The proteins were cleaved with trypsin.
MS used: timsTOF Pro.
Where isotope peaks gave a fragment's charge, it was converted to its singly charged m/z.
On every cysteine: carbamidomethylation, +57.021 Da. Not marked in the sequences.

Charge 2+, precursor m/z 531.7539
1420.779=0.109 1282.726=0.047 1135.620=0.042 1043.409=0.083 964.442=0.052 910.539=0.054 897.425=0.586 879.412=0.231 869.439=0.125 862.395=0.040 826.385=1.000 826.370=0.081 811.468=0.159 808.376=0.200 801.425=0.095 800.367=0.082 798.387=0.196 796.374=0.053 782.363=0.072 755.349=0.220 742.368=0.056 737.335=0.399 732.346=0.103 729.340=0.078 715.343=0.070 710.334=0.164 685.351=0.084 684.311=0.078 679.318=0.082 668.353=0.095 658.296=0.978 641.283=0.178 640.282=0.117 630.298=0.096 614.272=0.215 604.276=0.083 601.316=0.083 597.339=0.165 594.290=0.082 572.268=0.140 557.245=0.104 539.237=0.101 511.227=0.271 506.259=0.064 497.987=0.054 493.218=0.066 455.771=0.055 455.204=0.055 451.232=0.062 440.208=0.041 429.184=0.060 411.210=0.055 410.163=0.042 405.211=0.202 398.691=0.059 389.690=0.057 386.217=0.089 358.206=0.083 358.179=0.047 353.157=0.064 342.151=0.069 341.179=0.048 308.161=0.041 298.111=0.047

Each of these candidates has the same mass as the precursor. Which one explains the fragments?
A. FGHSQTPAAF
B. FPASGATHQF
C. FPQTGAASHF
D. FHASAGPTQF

Which one? A, FGHSQTPAAF. How many b and y ions match? 10 for A, 1 for B, 1 for C and 1 for D.

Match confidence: 0.99
Labelled peaks: 308.161 y3, 341.179 TPAA internal, 342.151 b3, 353.157 HSQ internal, 405.211 y4, 429.184 b4, 440.208 b9-H2O^2, 506.259 y5, 539.237 b5-H2O, 557.245 b5, 630.298 a6, 640.282 b6-H2O, 658.296 b6, 737.335 b7-H2O, 755.349 b7, 798.387 a8, 808.376 b8-H2O, 826.385 b8, 879.412 b9-H2O, 897.425 b9